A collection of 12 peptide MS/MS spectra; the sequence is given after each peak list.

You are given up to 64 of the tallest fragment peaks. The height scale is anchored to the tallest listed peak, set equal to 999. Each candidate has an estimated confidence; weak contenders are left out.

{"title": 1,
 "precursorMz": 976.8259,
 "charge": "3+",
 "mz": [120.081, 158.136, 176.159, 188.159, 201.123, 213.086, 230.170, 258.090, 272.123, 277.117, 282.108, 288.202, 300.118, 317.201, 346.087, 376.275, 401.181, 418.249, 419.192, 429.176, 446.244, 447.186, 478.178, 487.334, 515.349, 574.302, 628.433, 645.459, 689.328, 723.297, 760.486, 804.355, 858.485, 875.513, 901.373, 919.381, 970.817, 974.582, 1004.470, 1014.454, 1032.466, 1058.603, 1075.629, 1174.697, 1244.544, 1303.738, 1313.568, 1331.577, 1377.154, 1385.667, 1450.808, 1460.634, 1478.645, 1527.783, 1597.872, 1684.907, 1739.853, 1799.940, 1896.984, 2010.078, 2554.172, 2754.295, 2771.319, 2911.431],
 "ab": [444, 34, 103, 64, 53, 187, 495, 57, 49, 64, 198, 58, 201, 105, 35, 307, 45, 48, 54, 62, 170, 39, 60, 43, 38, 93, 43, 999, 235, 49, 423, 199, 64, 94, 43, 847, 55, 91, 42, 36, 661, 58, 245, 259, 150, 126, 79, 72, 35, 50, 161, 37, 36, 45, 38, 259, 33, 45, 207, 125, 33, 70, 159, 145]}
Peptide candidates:
1. (tmt)-SEQDDDLPDSFFEVTVDDLRK(tmt) (confidence 99%)
PTMs: a TMT 6/10/11-plex tag on the N-terminus and a TMT 6/10/11-plex tag on K21; Chemical formula: C122[13C]8H200N28[15N]2O46; Calculated mass: 2927.4442 Da; Explained intensity: 87%
Fragment matches:
120.081 imm F
201.123 VT internal
213.086 PD internal
230.170 whole tag
277.117 FE internal
282.108 PDS-H2O internal
300.118 PDS internal
317.201 b1
346.087 DDD internal
376.275 y1
418.249 a2
446.244 b2
447.186 PDSF internal
515.349 y2-NH3
574.302 b3
628.433 y3-NH3
645.459 y3
689.328 b4
723.297 PDSFFE internal
760.486 y4
804.355 b5
858.485 y5-NH3
875.513 y5
901.373 b6-H2O
919.381 b6
970.817 p-H2O^3
974.582 y6
1004.470 a7
1014.454 b7-H2O
1032.466 b7
1058.603 y7-NH3
1075.629 y7
1174.697 y8
1244.544 b9
1303.738 y9
1313.568 b10-H2O
1331.577 b10
1450.808 y10
1460.634 b11-H2O
1478.645 b11
1597.872 y11
1684.907 y12
1799.940 y13
1896.984 y14
2010.078 y15

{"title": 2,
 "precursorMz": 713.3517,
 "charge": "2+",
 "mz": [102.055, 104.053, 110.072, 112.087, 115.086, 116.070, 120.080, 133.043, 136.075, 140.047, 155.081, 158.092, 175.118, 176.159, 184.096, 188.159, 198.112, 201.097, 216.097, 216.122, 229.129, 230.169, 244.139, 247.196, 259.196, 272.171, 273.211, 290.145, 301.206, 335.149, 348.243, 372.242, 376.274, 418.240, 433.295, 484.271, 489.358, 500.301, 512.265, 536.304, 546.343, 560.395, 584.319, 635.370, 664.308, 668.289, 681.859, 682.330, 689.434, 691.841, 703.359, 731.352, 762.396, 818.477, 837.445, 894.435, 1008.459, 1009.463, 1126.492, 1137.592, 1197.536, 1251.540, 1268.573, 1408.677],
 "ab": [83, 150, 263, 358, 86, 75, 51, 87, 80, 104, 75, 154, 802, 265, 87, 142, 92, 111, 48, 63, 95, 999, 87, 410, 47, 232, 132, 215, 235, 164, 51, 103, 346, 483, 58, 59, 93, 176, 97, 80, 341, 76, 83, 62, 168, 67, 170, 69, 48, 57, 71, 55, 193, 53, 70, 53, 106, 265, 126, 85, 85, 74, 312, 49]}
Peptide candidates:
1. (tmt)-AAQFDMDTAAR (confidence 99%)
PTMs: a TMT 6/10/11-plex tag on the N-terminus; Chemical formula: C57[13C]4H97N16[15N]O20S; Calculated mass: 1424.6921 Da; Explained intensity: 42%
Fragment matches:
104.053 imm M
112.087 imm R-NH3
120.080 imm F
158.092 y1-NH3
175.118 y1
229.129 y2-NH3
230.169 whole tag
273.211 a1
301.206 b1
372.242 b2
418.240 y4
500.301 b3
664.308 y6
762.396 b5
1008.459 b7

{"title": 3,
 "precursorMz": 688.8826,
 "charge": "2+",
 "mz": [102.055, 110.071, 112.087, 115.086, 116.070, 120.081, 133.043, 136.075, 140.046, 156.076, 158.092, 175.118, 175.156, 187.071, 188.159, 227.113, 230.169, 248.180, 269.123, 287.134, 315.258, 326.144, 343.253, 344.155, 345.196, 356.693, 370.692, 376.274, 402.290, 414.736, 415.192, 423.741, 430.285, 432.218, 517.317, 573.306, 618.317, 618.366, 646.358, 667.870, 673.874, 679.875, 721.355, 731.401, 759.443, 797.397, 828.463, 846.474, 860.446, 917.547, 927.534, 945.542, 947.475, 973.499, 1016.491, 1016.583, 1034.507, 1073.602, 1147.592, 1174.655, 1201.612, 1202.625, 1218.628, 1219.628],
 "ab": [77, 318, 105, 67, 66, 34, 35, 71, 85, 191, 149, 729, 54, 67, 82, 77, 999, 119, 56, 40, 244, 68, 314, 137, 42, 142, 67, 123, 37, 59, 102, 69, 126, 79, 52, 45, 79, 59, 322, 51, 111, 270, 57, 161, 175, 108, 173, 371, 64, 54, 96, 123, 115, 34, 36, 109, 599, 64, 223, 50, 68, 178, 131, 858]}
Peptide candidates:
1. (tmt)-LSSELSVAGER (confidence 99%)
PTMs: a TMT 6/10/11-plex tag on the N-terminus; Chemical formula: C55[13C]4H102N15[15N]O21; Calculated mass: 1375.7510 Da; Explained intensity: 62%
Fragment matches:
102.055 imm E
112.087 imm R-NH3
158.092 y1-NH3
175.118 y1
187.071 GE internal
230.169 whole tag
287.134 y2-NH3
315.258 a1
343.253 b1
344.155 y3-NH3
402.290 a2
415.192 y4-NH3
430.285 b2
432.218 y4
517.317 b3
618.317 y6
618.366 a4
646.358 b4
679.875 p-H2O^2
731.401 y7
759.443 b5
828.463 b6-H2O
846.474 b6
860.446 y8
917.547 a7
927.534 b7-H2O
945.542 b7
947.475 y9
1016.491 y10-H2O
1016.583 b8
1034.507 y10
1073.602 b9

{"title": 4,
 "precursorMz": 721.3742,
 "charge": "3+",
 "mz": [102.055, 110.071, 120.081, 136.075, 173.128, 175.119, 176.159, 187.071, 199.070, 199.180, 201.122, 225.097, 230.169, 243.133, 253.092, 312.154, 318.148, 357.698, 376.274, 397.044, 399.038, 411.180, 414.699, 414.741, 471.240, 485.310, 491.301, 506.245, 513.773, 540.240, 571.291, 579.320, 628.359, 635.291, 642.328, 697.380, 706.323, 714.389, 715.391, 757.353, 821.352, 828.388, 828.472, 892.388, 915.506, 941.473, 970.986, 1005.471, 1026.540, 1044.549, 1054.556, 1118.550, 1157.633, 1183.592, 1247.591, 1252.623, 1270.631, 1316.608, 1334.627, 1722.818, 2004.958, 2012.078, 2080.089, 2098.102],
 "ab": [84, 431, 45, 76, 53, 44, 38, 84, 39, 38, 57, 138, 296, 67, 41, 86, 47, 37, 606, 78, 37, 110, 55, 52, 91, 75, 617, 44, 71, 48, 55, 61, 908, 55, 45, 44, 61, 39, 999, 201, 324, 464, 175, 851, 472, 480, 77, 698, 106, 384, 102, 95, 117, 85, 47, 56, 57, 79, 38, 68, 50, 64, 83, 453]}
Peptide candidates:
1. (tmt)-M(ox)EEADALIESLSHDK(tmt) (confidence 99%)
PTMs: a TMT 6/10/11-plex tag on the N-terminus, oxidation on M1 and a TMT 6/10/11-plex tag on K15; Chemical formula: C86[13C]8H154N20[15N]2O33S; Calculated mass: 2161.0978 Da; Explained intensity: 84%
Fragment matches:
102.055 imm E
110.071 imm H
173.128 SL-CO internal
187.071 AD internal
201.122 SL internal
225.097 SH internal
230.169 whole tag
243.133 IE internal
253.092 HD internal
376.274 y1
414.741 y5^2
491.301 y2
506.245 b2
513.773 y7-H2O^2
571.291 b3-CH4SO
579.320 y8^2
628.359 y3
635.291 b3
642.328 b4-CH4SO
697.380 y4-H2O
706.323 b4
715.391 y4
757.353 b5-CH4SO
821.352 b5
828.388 b6-CH4SO
828.472 y5
892.388 b6
915.506 y6
941.473 b7-CH4SO
1005.471 b7
1026.540 y7-H2O
1044.549 y7
1054.556 b8-CH4SO
1118.550 b8
1157.633 y8
1183.592 b9-CH4SO
1247.591 b9
1270.631 b10-CH4SO
1316.608 b10-H2O
1334.627 b10

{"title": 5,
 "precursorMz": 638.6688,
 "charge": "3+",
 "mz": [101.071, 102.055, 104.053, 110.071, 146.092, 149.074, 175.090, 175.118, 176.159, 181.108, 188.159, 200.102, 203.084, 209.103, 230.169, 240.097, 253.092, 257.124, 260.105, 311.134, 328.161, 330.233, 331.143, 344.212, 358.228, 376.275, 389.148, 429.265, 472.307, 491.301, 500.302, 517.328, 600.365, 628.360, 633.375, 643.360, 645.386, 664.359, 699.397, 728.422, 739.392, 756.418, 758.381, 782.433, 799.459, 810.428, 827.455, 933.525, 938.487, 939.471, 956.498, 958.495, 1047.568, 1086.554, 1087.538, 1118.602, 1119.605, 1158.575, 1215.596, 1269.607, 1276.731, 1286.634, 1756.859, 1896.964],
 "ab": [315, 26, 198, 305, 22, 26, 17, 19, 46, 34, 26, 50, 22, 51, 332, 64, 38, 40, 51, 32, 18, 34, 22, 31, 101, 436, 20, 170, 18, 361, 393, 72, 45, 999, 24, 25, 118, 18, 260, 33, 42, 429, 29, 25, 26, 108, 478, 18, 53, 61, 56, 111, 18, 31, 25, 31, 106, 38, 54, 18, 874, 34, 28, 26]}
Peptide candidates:
1. (tmt)-QAAQQAMQEAHDK(tmt) (confidence 99%)
PTMs: a TMT 6/10/11-plex tag on the N-terminus and a TMT 6/10/11-plex tag on K13; Chemical formula: C74[13C]8H134N22[15N]2O26S; Calculated mass: 1912.9831 Da; Explained intensity: 78%
Fragment matches:
101.071 imm Q
102.055 imm E
104.053 imm M
110.071 imm H
175.090 AM-CO internal
181.108 AH-CO internal
200.102 AQ internal
203.084 AM internal
209.103 AH internal
230.169 whole tag
253.092 HD internal
257.124 QQ internal
260.105 MQ internal
328.161 AQQ internal
330.233 a1
331.143 QAM internal
358.228 b1
376.275 y1
389.148 MQE internal
429.265 b2
472.307 a3
491.301 y2
500.302 b3
600.365 a4
628.360 b4
699.397 y4
728.422 a5
739.392 b5-NH3
756.418 b5
799.459 a6
810.428 b6-NH3
827.455 b6
938.487 y6-H2O
939.471 y6-NH3
956.498 y6
958.495 b7
1086.554 b8
1087.538 y7
1158.575 y8
1215.596 b9
1269.607 b10-NH3
1286.634 b10

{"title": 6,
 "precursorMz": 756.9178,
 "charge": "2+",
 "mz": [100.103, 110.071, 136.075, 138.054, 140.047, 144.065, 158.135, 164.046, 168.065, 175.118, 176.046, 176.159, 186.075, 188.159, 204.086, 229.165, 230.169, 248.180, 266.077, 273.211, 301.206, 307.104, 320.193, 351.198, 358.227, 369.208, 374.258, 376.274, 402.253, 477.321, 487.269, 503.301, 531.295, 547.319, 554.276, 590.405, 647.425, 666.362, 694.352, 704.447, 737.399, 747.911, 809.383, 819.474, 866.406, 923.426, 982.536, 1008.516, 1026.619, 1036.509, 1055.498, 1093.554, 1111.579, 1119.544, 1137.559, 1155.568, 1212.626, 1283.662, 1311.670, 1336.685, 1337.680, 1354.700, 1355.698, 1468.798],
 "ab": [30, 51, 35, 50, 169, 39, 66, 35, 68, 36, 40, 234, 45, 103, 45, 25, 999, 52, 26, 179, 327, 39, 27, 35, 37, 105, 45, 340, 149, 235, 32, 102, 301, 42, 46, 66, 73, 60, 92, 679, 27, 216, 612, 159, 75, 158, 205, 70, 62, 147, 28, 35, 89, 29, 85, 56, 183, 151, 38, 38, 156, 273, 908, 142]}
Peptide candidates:
1. (tmt)-ATEYDGGLTK(tmt) (confidence 99%)
PTMs: a TMT 6/10/11-plex tag on the N-terminus and a TMT 6/10/11-plex tag on K10; Chemical formula: C61[13C]8H111N13[15N]2O22; Calculated mass: 1511.8237 Da; Explained intensity: 63%
Fragment matches:
136.075 imm Y
230.169 whole tag
273.211 a1
301.206 b1
374.258 a2
376.274 y1
402.253 b2
477.321 y2
503.301 a3
531.295 b3
590.405 y3
647.425 y4
666.362 a4
694.352 b4
704.447 y5
747.911 p-H2O^2
809.383 b5
819.474 y6
866.406 b6
923.426 b7
982.536 y7
1008.516 a8
1036.509 b8
1111.579 y8
1119.544 b9-H2O
1137.559 b9
1212.626 y9

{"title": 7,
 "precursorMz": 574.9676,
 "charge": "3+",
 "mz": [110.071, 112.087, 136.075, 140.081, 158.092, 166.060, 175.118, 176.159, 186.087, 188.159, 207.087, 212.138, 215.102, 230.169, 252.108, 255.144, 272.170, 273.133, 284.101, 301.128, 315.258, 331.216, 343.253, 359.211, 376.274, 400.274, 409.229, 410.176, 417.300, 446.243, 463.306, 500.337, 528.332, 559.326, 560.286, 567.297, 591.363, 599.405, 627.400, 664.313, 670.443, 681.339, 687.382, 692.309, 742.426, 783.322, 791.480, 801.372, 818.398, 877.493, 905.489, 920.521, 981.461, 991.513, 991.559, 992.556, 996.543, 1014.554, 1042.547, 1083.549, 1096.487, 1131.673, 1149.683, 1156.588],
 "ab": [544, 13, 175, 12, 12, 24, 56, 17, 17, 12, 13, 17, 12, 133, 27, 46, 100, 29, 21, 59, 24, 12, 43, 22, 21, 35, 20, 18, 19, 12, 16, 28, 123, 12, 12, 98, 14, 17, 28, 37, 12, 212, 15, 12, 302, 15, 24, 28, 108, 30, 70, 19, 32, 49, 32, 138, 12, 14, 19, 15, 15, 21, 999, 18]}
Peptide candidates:
1. (tmt)-IGQVDYHNASHPR (confidence 99%)
PTMs: a TMT 6/10/11-plex tag on the N-terminus; Chemical formula: C72[13C]4H116N23[15N]O22; Calculated mass: 1721.8801 Da; Explained intensity: 61%
Fragment matches:
110.071 imm H
112.087 imm R-NH3
136.075 imm Y
158.092 y1-NH3
175.118 y1
186.087 GQ internal
215.102 VD internal
230.169 whole tag
252.108 HN internal
255.144 y2-NH3
272.170 y2
273.133 YH-CO internal
301.128 YH internal
315.258 a1
343.253 b1
400.274 b2
409.229 y3
410.176 HNAS internal
500.337 a3
528.332 b3
567.297 y5
599.405 a4
627.400 b4
664.313 y6-NH3
681.339 y6
742.426 b5
801.372 y7-NH3
818.398 y7
877.493 a6
905.489 b6
981.461 y8
1014.554 a7
1042.547 b7
1096.487 y9
1156.588 b8

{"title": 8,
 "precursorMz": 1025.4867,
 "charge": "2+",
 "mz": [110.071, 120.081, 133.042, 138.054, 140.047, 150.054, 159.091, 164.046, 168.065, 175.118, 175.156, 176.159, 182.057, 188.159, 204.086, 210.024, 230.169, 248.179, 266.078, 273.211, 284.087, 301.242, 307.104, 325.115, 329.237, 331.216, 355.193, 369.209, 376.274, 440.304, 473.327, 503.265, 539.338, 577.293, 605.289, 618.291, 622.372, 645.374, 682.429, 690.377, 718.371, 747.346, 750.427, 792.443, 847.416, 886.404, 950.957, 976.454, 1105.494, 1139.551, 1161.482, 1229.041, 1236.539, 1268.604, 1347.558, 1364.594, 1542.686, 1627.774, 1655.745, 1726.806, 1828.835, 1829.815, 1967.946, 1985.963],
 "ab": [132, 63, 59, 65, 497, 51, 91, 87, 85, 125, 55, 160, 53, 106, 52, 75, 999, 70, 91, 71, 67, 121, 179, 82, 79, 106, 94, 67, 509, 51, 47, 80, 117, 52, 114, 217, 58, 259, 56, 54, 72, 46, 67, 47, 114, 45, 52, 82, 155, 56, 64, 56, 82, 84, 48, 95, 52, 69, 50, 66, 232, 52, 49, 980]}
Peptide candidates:
1. (tmt)-TC(cam)NIEEEMQM(ox)YK(tmt) (confidence 98%)
PTMs: a TMT 6/10/11-plex tag on the N-terminus, carbamidomethylation on C2, oxidation on M10 and a TMT 6/10/11-plex tag on K12; Chemical formula: C80[13C]8H142N18[15N]2O29S3; Calculated mass: 2048.9623 Da; Explained intensity: 37%
Fragment matches:
133.042 imm C(cam)
230.169 whole tag
331.216 b1
376.274 y1
539.338 y2
577.293 a3
605.289 b3
622.372 y3-CH4SO
690.377 a4
718.371 b4
750.427 y4-CH4SO
847.416 b5
976.454 b6
1105.494 b7
1139.551 y7-CH4SO
1236.539 b8
1268.604 y8-CH4SO
1347.558 b9-NH3
1364.594 b9
1542.686 y10-NH3
1655.745 y11-CH4SO

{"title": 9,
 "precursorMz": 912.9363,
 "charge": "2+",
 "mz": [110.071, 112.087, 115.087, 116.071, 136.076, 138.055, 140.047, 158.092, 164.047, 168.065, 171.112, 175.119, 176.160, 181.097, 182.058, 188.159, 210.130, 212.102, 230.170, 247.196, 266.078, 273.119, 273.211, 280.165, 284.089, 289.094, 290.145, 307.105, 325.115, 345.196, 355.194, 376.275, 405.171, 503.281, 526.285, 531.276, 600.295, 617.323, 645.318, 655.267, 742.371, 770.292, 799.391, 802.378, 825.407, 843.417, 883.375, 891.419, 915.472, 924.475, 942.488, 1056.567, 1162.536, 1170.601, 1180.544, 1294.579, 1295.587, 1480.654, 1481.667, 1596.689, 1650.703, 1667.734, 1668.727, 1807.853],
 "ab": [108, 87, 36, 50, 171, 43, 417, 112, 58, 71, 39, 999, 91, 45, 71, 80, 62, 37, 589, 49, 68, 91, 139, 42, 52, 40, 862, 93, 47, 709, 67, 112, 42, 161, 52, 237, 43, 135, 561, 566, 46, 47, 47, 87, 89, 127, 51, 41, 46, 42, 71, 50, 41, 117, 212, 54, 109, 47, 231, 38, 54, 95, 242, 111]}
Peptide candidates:
1. (tmt)-DWNPTVLDYSDDR (confidence 99%)
PTMs: a TMT 6/10/11-plex tag on the N-terminus; Chemical formula: C77[13C]4H118N19[15N]O28; Calculated mass: 1823.8529 Da; Explained intensity: 67%
Fragment matches:
112.087 imm R-NH3
136.076 imm Y
158.092 y1-NH3
175.119 y1
212.102 NP internal
230.170 whole tag
273.119 y2-NH3
290.145 y2
345.196 b1
405.171 y3
503.281 a2
526.285 PTVLD internal
531.276 b2
617.323 a3
645.318 b3
655.267 y5
742.371 b4
770.292 y6
825.407 b5-H2O
843.417 b5
883.375 y7
924.475 b6-H2O
942.488 b6
1162.536 y10-H2O
1170.601 b8
1180.544 y10
1294.579 y11
1480.654 y12

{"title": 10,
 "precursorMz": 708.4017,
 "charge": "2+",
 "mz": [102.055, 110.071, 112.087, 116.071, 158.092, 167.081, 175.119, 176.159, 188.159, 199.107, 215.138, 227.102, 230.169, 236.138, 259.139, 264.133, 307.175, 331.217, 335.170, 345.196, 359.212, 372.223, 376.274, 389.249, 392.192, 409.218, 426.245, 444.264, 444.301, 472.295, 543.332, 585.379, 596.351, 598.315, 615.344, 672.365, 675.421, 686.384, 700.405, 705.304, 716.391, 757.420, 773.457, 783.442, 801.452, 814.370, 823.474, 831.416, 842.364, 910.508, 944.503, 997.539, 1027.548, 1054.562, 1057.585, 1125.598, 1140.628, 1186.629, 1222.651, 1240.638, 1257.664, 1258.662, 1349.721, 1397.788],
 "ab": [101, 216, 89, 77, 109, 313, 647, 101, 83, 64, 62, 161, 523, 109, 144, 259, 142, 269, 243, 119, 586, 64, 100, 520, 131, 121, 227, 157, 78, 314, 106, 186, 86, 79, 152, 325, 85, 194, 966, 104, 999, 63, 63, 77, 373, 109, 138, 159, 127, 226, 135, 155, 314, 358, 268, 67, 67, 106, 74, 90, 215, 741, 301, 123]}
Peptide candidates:
1. (tmt)-ELLDTPELTR (confidence 99%)
PTMs: a TMT 6/10/11-plex tag on the N-terminus; Chemical formula: C59[13C]4H107N14[15N]O21; Calculated mass: 1414.7870 Da; Explained intensity: 55%
Fragment matches:
102.055 imm E
112.087 imm R-NH3
158.092 y1-NH3
175.119 y1
199.107 TP internal
215.138 LT internal
227.102 PE internal
230.169 whole tag
259.139 y2-NH3
331.217 a1
359.212 b1
372.223 y3-NH3
389.249 y3
444.301 a2
472.295 b2
585.379 b3
598.315 y5-NH3
615.344 y5
700.405 b4
716.391 y6
773.457 a5
783.442 b5-H2O
801.452 b5
831.416 y7
944.503 y8
1027.548 b7
1057.585 y9
1140.628 b8

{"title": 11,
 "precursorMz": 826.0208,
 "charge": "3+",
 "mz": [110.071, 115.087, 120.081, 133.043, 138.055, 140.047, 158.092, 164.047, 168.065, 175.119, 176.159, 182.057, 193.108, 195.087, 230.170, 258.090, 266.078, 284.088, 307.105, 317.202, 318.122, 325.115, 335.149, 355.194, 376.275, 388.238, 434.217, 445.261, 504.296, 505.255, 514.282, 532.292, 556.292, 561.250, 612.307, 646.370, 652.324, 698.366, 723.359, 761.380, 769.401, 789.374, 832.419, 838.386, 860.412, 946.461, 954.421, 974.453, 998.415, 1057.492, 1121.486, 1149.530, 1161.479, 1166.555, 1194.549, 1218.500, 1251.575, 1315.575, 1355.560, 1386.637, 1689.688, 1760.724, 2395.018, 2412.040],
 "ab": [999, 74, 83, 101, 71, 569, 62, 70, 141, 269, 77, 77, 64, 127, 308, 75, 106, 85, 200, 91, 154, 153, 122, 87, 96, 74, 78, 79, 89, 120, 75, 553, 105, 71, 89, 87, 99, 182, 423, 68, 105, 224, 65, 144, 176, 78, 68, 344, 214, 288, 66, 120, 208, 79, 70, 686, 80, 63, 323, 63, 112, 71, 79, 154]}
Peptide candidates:
1. (tmt)-SAGSPC(cam)ANM(ox)HGYC(cam)DAFAVC(cam)R (confidence 99%)
PTMs: a TMT 6/10/11-plex tag on the N-terminus, carbamidomethylation on C6, oxidation on M9, carbamidomethylation on C13 and carbamidomethylation on C19; Chemical formula: C98[13C]4H155N30[15N]O33S4; Calculated mass: 2475.0391 Da; Explained intensity: 70%
Fragment matches:
110.071 imm H
120.081 imm F
133.043 imm C(cam)
158.092 y1-NH3
175.119 y1
195.087 HG internal
230.170 whole tag
258.090 PC(cam) internal
317.202 b1
318.122 y2-NH3
335.149 y2
388.238 b2
434.217 y3
445.261 b3
504.296 a4
505.255 y4
514.282 b4-H2O
532.292 b4
652.324 y5
723.359 y6
761.380 a6
789.374 b6
832.419 a7
838.386 y7
860.412 b7
946.461 a8
974.453 b8
998.415 y8
1057.492 b9-CH4SO
1121.486 b9
1161.479 y9
1194.549 b10-CH4SO
1218.500 y10
1251.575 b11-CH4SO
1315.575 b11
1355.560 y11
1689.688 b14-CH4SO
1760.724 b15-CH4SO

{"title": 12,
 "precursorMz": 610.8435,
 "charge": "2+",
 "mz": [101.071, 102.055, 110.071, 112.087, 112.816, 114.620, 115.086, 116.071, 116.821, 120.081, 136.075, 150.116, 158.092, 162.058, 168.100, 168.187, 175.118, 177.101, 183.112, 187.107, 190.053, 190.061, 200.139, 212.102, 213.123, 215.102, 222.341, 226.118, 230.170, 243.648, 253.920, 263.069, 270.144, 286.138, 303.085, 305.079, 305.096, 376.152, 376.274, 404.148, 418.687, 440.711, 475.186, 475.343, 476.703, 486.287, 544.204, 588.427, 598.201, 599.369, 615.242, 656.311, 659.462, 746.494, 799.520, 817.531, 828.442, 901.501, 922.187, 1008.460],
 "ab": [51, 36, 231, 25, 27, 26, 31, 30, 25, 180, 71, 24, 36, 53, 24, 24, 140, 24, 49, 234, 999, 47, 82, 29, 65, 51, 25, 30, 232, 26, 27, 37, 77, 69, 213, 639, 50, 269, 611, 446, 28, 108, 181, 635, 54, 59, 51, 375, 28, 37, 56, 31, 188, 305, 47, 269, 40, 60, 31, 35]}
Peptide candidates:
1. (ac)-M(ox)DVASAIVK(tmt) (confidence 99%)
PTMs: acetylation on the N-terminus, oxidation on M1 and a TMT 6/10/11-plex tag on K9; Chemical formula: C50[13C]4H94N11[15N]O17S; Calculated mass: 1219.6685 Da; Explained intensity: 72%
Fragment matches:
162.058 a1
187.107 DV-CO internal
190.053 b1
215.102 DV internal
230.170 whole tag
286.138 DVA internal
305.079 b2
376.152 a3
376.274 y1
404.148 b3
475.186 b4
475.343 y2
544.204 b5-H2O
588.427 y3
615.242 b6-H2O
659.462 y4
746.494 y5
799.520 y6-H2O
817.531 y6

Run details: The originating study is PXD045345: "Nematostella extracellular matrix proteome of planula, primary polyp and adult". The sample was obtained from Nematostella vectensis. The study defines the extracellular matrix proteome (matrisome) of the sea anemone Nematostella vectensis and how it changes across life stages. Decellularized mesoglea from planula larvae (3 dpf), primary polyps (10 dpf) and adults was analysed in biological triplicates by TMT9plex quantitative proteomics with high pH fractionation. Proteins were subjected to digestion with trypsin. Spectra were acquired on Q Exactive.